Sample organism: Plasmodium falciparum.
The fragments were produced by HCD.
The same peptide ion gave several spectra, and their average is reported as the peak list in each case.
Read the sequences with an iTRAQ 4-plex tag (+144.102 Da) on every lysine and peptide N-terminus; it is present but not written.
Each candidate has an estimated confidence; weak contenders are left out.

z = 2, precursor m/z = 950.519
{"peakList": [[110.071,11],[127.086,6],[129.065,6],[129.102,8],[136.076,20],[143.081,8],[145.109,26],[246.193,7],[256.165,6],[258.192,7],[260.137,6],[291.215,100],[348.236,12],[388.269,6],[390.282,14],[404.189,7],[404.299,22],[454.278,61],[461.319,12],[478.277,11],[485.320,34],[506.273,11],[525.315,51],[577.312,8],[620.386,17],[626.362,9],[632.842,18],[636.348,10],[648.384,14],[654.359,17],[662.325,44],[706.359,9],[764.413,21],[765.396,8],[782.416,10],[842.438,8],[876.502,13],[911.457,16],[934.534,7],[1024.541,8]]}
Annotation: 291.215 (y1+) | 454.278 (y2+) | 525.315 (y3+) | 654.359 (y4+) | 782.416 (y5+) | 911.457 (y6+) | 1024.541 (y7+) | 258.192 (b1+) | 485.320 (b3+) | 648.384 (b4+) | 876.502 (b6+) | 636.348 (y4-H2O+) | 620.386 (a4+) | 136.076 (Imm-Y) | 145.109 (cleaved tag)
Candidate: LINYDLLEQEAYK
Probability correct: 0.99
PTMs: only the fixed ones
Monoisotopic mass: 1899.0233 Da